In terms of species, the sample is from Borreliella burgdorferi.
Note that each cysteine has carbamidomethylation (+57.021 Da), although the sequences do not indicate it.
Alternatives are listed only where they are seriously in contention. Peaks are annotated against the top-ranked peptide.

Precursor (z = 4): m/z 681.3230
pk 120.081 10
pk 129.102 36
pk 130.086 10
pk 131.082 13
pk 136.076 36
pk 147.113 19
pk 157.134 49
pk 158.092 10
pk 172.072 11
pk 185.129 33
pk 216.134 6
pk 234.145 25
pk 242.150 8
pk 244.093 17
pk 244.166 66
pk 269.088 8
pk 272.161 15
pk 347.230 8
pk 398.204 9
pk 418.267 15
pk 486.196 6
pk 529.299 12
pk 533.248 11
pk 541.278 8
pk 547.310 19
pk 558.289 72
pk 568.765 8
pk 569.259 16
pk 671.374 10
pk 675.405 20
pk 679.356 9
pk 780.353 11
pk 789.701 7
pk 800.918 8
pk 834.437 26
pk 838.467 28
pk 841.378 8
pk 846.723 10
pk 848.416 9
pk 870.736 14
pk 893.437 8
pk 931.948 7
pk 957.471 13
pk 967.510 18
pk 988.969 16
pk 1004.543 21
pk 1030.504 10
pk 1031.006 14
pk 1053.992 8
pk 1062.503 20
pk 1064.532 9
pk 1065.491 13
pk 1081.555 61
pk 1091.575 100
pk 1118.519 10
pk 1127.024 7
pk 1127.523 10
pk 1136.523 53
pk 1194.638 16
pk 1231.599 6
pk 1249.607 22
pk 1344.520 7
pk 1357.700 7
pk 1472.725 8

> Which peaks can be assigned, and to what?
y1 +K 147.113 | y2 +S 234.145 | y3 +L 347.230 | y4 +A 418.267 | y5 +E 547.310 | y6 +K 675.405 | y7 +Y 838.467 | y8 +E 967.510 | y9 +N 1081.555 | y9(2+) 541.278 | y10 +I 1194.638 | y11 +Y 1357.700 | y11(2+) 679.356 | y12 +D 1472.725 | y13(2+) +K 800.918 | y15(2+) +M(+15.99)D 931.948 | y16(2+) +N 988.969 | y17(2+) +F 1062.503 | y18(2+) +E 1127.024 | y19(3+) +N 789.701 | y21(3+) +GN 846.723 | b2 +IA 185.129 | b3 +G 242.150 | y1-H2O 129.102 | y1-NH3 130.086 | y2-H2O 216.134 | y5-H2O 529.299 | y9-NH3 1064.532 | y17-CH4SO(2+) 1030.504 | y17-NH3(2+) 1053.992 | y18-NH3(2+) 1118.519 | a2 157.134 | GN internal 172.072 | NE internal 244.093 | ALS internal 272.161 | F immonium 120.081 | Y immonium 136.076 | y17-CH4SO(2+) M+1 1031.006 | y18(2+) M+1 1127.523

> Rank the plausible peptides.
IAGNNEFNM(+15.99)DKDYINEYKEALSK
Confidence: very high, 99%

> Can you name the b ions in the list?
b2 and b3.